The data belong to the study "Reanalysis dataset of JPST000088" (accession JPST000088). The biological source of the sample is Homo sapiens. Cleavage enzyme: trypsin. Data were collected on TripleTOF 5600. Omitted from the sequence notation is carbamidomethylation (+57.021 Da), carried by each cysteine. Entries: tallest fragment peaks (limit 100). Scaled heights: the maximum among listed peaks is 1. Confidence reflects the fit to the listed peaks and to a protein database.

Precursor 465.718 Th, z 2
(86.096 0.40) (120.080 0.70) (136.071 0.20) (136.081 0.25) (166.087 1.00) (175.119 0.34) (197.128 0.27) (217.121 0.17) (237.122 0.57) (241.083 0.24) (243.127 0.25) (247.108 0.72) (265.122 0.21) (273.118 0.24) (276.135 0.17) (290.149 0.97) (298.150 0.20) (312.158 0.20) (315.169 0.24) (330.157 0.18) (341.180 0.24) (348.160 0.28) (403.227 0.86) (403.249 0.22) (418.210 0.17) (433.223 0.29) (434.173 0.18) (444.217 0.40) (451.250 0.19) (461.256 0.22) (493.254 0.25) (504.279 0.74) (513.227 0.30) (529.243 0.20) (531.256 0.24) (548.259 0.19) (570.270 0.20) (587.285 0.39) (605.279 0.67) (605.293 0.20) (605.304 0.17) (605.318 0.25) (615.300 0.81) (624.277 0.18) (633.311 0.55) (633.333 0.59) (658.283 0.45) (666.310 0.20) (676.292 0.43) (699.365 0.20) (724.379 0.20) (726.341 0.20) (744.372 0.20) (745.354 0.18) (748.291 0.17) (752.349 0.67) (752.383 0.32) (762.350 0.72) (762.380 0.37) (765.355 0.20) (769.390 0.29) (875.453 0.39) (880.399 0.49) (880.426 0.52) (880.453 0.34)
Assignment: TPAAGDQDR
Est. probability: 90%
Modifications: none
Chemical formula: C36H59N13O16
Theoretical neutral mass: 929.4203 Da
Matched intensity: 10%
Cleavages seen: 4 of 8
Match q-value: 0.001
Neutral mass: 929.421 Da
Residues the ladder does not order: T1-A4, G5-D6
Labelled peaks: y1 (175.12), y2-NH3 (273.12), y2 (290.15), b4 (341.18), y3 (418.21), b6 (513.23)